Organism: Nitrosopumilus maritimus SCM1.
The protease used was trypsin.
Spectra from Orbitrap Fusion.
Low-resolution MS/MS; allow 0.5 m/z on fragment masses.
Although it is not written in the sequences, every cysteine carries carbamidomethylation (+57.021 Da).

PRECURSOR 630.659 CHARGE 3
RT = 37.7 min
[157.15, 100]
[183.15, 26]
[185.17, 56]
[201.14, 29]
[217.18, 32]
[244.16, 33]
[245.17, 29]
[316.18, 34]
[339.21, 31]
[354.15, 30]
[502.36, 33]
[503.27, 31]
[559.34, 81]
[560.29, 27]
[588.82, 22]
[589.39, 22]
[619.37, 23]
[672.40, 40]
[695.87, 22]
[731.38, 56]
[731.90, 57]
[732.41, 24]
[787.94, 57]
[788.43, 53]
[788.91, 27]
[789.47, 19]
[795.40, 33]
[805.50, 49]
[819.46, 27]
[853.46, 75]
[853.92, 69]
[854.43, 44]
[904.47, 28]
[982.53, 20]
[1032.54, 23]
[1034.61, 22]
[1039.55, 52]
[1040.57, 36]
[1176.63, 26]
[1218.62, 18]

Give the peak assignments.
502.36: y4; 559.34: y5; 672.40: y6; 819.46: y7; 982.53: y8; 1039.55: y9; 1176.63: y10; 588.82: y10²⁺; 695.87: y12²⁺; 731.38: y13²⁺; 787.94: y14²⁺; 853.46: y15²⁺; 185.17: b2; 316.18: b3; 1218.62: b11; 157.15: a2 or y1-H2O; 560.29: y5 13C; 1040.57: y9 13C

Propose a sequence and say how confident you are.
ALMLAVDHGYFLGPTER
Probability correct: 0.99
Alternative assignments: none

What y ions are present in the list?
y4, y5, y6, y7, y8, y9, y10, y12, y13, y14 and y15.

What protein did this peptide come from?
Fructose-bisphosphate aldolase (Nmar_1078, A9A4J6), residues 20 to 36.

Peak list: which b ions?
b2, b3 and b11.